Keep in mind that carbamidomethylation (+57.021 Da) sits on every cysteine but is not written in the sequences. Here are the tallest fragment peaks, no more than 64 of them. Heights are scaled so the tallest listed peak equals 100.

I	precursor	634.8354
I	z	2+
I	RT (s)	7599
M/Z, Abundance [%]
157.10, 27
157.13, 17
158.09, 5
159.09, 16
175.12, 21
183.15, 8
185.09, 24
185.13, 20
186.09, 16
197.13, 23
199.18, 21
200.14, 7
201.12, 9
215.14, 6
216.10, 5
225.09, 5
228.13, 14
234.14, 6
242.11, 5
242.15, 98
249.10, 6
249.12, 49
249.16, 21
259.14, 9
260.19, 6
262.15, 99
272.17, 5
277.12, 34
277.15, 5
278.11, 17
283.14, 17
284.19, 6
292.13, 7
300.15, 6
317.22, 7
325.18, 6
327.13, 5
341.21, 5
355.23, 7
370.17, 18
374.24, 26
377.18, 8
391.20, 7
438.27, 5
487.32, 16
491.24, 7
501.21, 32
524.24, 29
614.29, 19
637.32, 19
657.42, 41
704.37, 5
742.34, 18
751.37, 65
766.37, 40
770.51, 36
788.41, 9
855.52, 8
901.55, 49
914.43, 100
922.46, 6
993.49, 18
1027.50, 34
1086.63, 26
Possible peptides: {"GALLYNIFDSR": "99%"}
PTMs: none
Chemical formula: C58H89N15O17
Mass error: +0.1 ppm
Explained intensity: 38%
Bond coverage: 8 of 10
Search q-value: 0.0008
Precursor neutral mass: 1267.656 Da
Order taken from the database: G1-L3
Fragment matches: 914.43 (y7), 262.15 (y2), 242.15 (b3), 751.37 (y6), 1027.50 (y8), 524.24 (y4), 175.12 (y1), 637.32 (y5), 377.18 (y3), 355.23 (b4), 391.20 (int(LYN)), 158.09 (y1-NH3)

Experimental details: The digesting enzyme was trypsin. Measured on Q Exactive.